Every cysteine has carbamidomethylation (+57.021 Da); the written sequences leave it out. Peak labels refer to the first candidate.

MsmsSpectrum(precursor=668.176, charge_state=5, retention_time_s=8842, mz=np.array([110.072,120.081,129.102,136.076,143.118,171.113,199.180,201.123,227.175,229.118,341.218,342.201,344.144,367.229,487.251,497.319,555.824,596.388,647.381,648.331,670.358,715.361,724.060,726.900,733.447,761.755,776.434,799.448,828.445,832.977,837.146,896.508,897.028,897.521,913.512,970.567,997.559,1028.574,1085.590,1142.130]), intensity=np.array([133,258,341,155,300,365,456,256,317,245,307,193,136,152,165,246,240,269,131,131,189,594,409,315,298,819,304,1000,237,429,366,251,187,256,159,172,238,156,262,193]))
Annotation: 341.218 is y3 +PPK, 497.319 is y4 +R, 596.388 is y5 +V, 733.447 is y6 +H, 367.229 is y6 2+, 896.508 is y7 +Y, 997.559 is y8 +T, 555.824 is y9 2+ +L, 670.358 is y11 2+ +ND, 726.900 is y12 2+ +I, 776.434 is y13 2+ +V, 832.977 is y14 2+ +L, 897.028 is y15 2+ +K, 970.567 is y16 2+ +F, 647.381 is y16 3+, 1085.590 is y18 2+ +DD, 724.060 is y18 3+, 1142.130 is y19 2+ +L, 761.755 is y19 3+, 799.448 is y20 3+ +L, 837.146 is y21 3+ +L, 171.113 is b2 +VA, 487.251 is b6, 715.361 is b8 +ID, 828.445 is b9 +L, 129.102 is y1-H2O, 143.118 is a2, 199.180 is LL-CO internal, 201.123 is ID-CO internal, 227.175 is LL internal, 229.118 is ID internal, 342.201 is IDL internal, 344.144 is LDD internal, 110.072 is imm. H, 120.081 is imm. F, 136.076 is imm. Y, 897.521 is y15 2+ iso1
Proposed sequence: VAASTGIDLLLLDDFKLVINDLTYHVRPPK - almost certain, 99%
Elemental formula: C154H250N38O44 | Theoretical neutral mass: 3335.8493 Da | Explained intensity: 96% | Bonds covered: 20 of 29 | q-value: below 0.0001 | Species: Mus musculus | Observed mass: 3335.844 Da | Residues the ladder does not order: V1-A2, A3-G6, I7-D8, N20-D21, P28-K30

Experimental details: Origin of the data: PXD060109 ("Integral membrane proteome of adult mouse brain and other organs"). Sample origin: Mus musculus. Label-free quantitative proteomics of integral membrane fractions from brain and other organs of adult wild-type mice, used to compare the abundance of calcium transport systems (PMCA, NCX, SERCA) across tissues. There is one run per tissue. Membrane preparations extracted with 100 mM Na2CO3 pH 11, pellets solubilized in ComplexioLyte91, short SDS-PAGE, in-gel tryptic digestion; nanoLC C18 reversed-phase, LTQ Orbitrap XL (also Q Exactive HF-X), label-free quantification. Experimental condition: genotype: wild type; material: lung; extract: integral membrane fraction (carbonate-extracted); time: adult. Proteolysis was carried out with trypsin.